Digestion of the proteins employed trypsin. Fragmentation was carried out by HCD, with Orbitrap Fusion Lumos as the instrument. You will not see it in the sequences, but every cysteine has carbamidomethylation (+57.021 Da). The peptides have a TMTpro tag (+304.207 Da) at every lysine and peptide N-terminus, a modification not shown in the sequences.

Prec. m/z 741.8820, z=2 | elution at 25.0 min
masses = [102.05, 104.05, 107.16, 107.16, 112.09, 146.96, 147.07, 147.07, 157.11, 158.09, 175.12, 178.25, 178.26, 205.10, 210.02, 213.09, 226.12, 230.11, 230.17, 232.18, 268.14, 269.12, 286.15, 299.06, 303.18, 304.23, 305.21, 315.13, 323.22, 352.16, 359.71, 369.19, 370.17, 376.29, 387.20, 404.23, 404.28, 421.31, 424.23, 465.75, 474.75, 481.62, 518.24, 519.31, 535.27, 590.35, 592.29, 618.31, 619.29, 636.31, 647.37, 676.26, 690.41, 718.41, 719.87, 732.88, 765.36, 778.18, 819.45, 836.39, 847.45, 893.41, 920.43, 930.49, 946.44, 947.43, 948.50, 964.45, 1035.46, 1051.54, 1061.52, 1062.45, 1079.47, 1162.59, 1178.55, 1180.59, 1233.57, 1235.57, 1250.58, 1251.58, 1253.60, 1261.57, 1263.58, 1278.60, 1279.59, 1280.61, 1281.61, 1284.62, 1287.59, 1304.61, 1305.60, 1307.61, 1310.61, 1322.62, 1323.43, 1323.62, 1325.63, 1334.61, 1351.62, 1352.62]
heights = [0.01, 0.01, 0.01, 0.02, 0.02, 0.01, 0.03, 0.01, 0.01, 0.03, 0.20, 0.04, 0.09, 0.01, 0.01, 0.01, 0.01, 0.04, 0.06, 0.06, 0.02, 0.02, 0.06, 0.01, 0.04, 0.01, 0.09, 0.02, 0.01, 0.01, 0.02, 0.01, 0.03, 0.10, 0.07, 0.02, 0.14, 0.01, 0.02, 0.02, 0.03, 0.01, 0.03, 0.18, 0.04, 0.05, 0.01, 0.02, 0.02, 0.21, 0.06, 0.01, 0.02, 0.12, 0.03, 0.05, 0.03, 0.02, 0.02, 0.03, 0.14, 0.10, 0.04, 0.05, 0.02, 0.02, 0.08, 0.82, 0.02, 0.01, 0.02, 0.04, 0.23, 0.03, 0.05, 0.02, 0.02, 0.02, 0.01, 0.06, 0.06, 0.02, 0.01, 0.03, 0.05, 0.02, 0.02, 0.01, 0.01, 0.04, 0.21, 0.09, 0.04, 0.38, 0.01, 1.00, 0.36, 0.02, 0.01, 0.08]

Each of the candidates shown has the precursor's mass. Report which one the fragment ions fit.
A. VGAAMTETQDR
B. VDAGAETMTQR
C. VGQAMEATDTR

VDAGAETMTQR, candidate B.

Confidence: confident, 99%
Peak identities: 102.05 E immonium; 104.05 M immonium; 112.09 R-NH3 immonium; 157.11 y1-H2O; 158.09 y1-NH3; 175.12 y1; 230.11 internal TQ; 286.15 y2-NH3; 303.18 y2; 305.21 intact tag; 315.13 internal DAGA; 376.29 a1; 387.20 y3-NH3; 404.23 y3; 404.28 b1; 518.24 y4-NH3; 519.31 b2; 535.27 y4; 590.35 b3; 618.31 y5-H2O; 619.29 y5-NH3; 636.31 y5; 647.37 b4; 690.41 a5; 718.41 b5; 732.88 precursor-H2O++; 765.36 y6; 819.45 a6; 836.39 y7; 847.45 b6; 893.41 y8; 930.49 b7-H2O; 946.44 y9-H2O; 947.43 y9-NH3; 948.50 b7; 964.45 y9; 1061.52 b8-H2O; 1062.45 y10-NH3; 1079.47 y10; 1180.59 b9